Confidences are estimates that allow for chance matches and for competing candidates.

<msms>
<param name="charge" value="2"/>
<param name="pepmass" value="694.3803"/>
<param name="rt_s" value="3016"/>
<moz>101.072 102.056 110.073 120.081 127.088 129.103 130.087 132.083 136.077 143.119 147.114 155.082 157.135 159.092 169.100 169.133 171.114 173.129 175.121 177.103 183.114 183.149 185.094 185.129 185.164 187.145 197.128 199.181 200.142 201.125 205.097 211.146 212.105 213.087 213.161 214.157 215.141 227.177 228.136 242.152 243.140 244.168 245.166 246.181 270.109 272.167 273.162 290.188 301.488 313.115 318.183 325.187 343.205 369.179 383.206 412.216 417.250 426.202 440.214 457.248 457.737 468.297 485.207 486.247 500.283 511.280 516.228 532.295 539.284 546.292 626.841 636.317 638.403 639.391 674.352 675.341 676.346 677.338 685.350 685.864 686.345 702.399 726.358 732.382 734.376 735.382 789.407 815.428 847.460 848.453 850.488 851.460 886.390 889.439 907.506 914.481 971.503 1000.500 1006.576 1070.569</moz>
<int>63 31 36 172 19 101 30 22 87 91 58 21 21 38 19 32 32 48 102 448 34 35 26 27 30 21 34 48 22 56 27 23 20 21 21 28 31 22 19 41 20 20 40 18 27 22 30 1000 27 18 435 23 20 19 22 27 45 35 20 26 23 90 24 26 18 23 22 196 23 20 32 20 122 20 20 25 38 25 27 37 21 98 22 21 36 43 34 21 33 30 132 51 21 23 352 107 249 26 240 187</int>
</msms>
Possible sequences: {"(+57.02)-FLVGPDGIPIM(+15.99)R": "70%", "(+57.02)-FLVGPDGIP(+15.99)IMR": "15%"}
Positional isomers that this scan does not fully resolve.
Ion assignments for the leading candidate:
| m/z | ion |
|---|---|
| 120.081 | F immonium |
| 127.088 | GP-CO internal |
| 143.119 | GI-CO internal |
| 155.082 | GP internal |
| 171.114 | GI internal |
| 175.121 | y1 |
| 177.103 | a1 |
| 183.149 | IP-CO internal |
| 185.094 | PD-CO internal |
| 185.164 | LV-CO internal |
| 205.097 | b1 |
| 211.146 | IP internal |
| 213.087 | PD internal |
| 213.161 | LV internal |
| 270.109 | GPD internal |
| 290.188 | a2 |
| 318.183 | b2 |
| 369.179 | VGPD internal |
| 417.250 | b3 |
| 457.737 | y8++ |
| 468.297 | y4-CH4SO |
| 486.247 | y9++ |
| 532.295 | y4 |
| 638.403 | y6-CH4SO |
| 685.864 | prec-NH3++ |
| 686.345 | b6 |
| 702.399 | y6 |
| 907.506 | y9-CH4SO |
| 914.481 | y8 |
| 971.503 | y9 |
| 1006.576 | y10-CH4SO |
| 1070.569 | y10 |

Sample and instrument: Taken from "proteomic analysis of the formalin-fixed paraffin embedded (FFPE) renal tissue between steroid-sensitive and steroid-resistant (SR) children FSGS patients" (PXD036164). The origin of the sample is Homo sapiens. Experimental condition: material: kidney biopsy, formalin-fixed paraffin-embedded; clinical group: focal segmental glomerulosclerosis (children). The digesting enzyme was trypsin. Which instrument and fragmentation? Q Exactive HF and HCD.